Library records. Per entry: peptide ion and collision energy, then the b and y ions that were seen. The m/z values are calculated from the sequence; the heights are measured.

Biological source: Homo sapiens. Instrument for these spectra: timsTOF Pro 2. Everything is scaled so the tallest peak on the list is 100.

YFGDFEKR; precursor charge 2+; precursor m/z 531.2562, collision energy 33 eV
311.139	25	b_2
368.160	42	b_3
432.257	37	y_3
579.325	14	y_4
694.352	30	y_5
751.373	100	y_6
898.442	12	y_7

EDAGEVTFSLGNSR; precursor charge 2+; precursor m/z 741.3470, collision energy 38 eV
433.215	99	y_4
546.299	66	y_5
633.331	68	y_6
881.448	12	y_8
980.516	57	y_9
1237.617	100	y_12

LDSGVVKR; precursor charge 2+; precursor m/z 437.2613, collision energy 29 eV
229.118	62	b_2
402.282	22	y_3
501.351	18	y_4
558.372	50	y_5
645.404	100	y_6
699.404	21	b_7
760.431	85	y_7

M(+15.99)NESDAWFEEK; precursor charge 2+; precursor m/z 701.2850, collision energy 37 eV
262.086	73	b_2
276.155	61	y_2
391.128	50	b_3
405.198	62	y_3
478.160	65	b_4
552.266	41	y_4
593.187	45	b_5
664.224	46	b_6
738.346	69	y_5
809.383	23	y_6
850.304	31	b_7
924.410	17	y_7
997.372	56	b_8
1011.442	100	y_8
1140.484	21	y_9
1254.527	22	y_10

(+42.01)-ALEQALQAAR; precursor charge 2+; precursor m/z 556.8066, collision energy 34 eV
246.156	37	y_2
317.193	32	y_3
356.182	7	b_3
445.252	33	y_4
484.240	36	b_4
555.277	4	b_5
558.336	55	y_5
629.373	42	y_6
668.361	16	b_6
757.432	100	y_7
886.474	26	y_8
999.558	25	y_9

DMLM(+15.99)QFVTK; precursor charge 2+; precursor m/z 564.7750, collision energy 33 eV
247.075	95	b_2
360.159	44	b_3
494.297	56	y_4
507.194	62	b_4
622.356	59	y_5
635.253	100	b_5
769.391	79	y_6
782.321	39	b_6
881.390	21	b_7
882.475	67	y_7

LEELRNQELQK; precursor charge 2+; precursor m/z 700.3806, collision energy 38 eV
372.177	100	b_3
388.255	91	y_3
641.362	47	b_5
755.405	12	b_6
883.463	48	b_7
915.501	87	y_7
1012.506	62	b_8
1028.585	86	y_8
1125.590	51	b_9
1253.648	49	b_10

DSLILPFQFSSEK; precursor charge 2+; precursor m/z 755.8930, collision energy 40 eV
316.150	51	b_3
429.234	100	b_4
450.219	29	y_4
542.318	47	b_5
597.288	37	y_5
725.346	13	y_6
786.440	29	b_7
872.415	29	y_7
914.498	25	b_8
969.468	61	y_8
1082.552	39	y_9
1195.636	12	y_10

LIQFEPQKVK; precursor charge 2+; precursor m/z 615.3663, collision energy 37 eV
355.234	47	b_3
502.302	32	b_4
502.335	21	y_4
599.388	81	y_5
631.345	25	b_5
728.398	39	b_6
728.430	55	y_6
875.499	48	y_7
1003.557	100	y_8
1116.641	27	y_9

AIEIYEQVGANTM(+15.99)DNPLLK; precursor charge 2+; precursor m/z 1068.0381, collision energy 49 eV
470.334	48	y_4
584.377	40	y_5
699.404	58	y_6
719.361	48	b_6
947.487	25	y_8
1288.657	88	y_12
1416.715	100	y_13

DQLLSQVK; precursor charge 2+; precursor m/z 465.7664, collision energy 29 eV
244.093	62	b_2
557.293	48	b_5
574.356	100	y_5
685.352	52	b_6
687.440	53	y_6
815.499	67	y_7

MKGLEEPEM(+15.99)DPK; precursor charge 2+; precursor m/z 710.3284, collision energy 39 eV
244.166	100	y_2
317.164	32	b_3
430.248	58	b_4
506.228	68	y_4
559.291	71	b_5
688.333	33	b_6
732.323	48	y_6
861.366	80	y_7
914.429	47	b_8
990.408	45	y_8
1103.493	29	y_9
1160.514	88	y_10
1176.491	43	b_10